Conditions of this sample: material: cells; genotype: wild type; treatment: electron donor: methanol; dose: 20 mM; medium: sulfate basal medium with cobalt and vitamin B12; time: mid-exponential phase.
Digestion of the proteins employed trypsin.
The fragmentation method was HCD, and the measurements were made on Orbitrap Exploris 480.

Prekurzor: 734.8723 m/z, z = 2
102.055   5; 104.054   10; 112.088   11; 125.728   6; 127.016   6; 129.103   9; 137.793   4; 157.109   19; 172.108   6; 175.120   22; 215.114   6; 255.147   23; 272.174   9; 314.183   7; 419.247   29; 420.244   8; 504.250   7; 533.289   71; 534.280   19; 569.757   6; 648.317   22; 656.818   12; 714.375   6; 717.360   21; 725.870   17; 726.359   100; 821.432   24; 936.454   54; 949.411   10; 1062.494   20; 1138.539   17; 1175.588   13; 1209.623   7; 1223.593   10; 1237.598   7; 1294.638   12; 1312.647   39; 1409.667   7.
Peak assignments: 175.120 [y1] | 533.289 [y5] | 648.317 [y6] | 949.411 [y9] | 1062.494 [y10] | 1175.588 [y11] | 1312.647 [y12] | 656.818 [y12^2+] | 821.432 [b7] | 936.454 [b8] | 504.250 [b9^2+] | 1138.539 [b10] | 1237.598 [b11] | 1294.638 [b12] | 157.109 [y1-H2O] | 215.114 [y2-NH3] | 314.183 [y3-NH3] | 725.870 [parent-H2O^2+] | 726.359 [parent-NH3^2+] | 102.055 [immonium E] | 104.054 [immonium M] | 112.088 [immonium R-NH3]
Suggested sequence: RHILGEDDAMVGR (0.99)
Mods: none
Molecular formula: C60H101N21O20S
Cleavages seen: 10 of 12
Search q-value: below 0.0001